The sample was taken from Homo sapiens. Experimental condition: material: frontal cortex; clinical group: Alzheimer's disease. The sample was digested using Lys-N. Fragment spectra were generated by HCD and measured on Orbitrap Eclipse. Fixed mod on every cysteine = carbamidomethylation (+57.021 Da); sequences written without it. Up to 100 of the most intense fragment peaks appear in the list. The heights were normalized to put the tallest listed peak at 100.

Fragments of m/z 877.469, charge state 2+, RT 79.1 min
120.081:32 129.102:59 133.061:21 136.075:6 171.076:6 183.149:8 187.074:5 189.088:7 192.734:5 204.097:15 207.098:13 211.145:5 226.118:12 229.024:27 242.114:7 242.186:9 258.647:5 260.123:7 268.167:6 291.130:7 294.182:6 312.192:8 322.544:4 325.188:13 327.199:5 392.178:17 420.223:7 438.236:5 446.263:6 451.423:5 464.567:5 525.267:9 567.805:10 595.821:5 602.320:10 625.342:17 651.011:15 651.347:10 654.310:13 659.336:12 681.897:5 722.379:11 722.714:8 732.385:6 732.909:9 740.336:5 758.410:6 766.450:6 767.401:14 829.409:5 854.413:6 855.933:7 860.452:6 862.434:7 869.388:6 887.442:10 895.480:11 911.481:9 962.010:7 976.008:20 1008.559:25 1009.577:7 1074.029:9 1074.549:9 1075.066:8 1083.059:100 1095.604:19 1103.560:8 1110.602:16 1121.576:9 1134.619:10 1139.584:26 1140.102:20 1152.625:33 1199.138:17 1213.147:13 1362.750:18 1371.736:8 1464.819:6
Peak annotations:
133.06,y1
204.10,y2
291.13,y3
392.18,y4
602.32,y6
659.34,y7
242.19,b2
766.45,b7
895.48,b8
1095.60,b10
1152.63,b11
625.34,b12++
1362.75,b13
187.07,y2-NH3
1134.62,b11-H2O
567.81,b11-H2O++
242.11,int SGP
260.12,int TSA
268.17,int GPL
294.18,int PLT-H2O
312.19,int PLT
325.19,int PQV
525.27,int PQVAE
654.31,int PQVAEE
Peptide call: KLPQVAEEISGPLTSAN [secure]
Mods: none; Molecular formula: C76H128N20O27; Calculated mass: 1752.9258 Da; Matched intensity: 30%; Bonds covered: 10 of 16; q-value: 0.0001; Protein: Flotillin-1 (FLOT1, O75955); Location: 360-376; Residues the ladder does not order: K1-L2, P3-E7, I9-S10